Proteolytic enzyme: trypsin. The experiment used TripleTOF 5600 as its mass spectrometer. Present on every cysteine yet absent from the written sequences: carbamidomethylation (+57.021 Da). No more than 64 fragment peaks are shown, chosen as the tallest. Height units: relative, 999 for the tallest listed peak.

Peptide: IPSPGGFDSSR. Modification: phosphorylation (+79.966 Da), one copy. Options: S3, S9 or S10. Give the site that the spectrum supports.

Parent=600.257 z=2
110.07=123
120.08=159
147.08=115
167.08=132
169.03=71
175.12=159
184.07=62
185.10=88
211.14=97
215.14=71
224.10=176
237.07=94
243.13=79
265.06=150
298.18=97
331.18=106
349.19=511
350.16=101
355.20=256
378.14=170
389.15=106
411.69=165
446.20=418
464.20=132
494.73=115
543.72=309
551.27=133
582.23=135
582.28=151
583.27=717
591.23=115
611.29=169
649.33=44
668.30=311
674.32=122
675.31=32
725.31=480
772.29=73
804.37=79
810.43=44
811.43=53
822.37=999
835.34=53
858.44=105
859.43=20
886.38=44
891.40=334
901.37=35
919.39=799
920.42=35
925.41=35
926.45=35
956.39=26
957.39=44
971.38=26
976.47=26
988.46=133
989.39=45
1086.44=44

Site = S3; peptide = IPS[Phospho]PGGFDSSR. Supporting ion data: y3 at 349.19, y7 at 725.31 and y8 at 822.37. Fit: S3, not S9. The fragment evidence, y3 at 349.19, y7 at 725.31 and y8 at 822.37, agrees with S3 but not with S10.

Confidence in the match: confident, 99%
Annotation:
349.19	y3
464.20	y4
611.29	y5
668.30	y6
725.31	y7
822.37	y8
411.69	y8++
989.39	y9
1086.44	y10
543.72	y10++
211.14	b2
378.14	b3
331.18	y3-H2O
446.20	y4-H2O
804.37	y8-H2O
891.40	y9-H3PO4
971.38	y9-H2O
988.46	y10-H3PO4
494.73	y10-H3PO4++
551.27	precursor-H3PO4++
237.07	internal PS[Phospho]-CO
265.06	internal PS[Phospho]
120.08	immonium F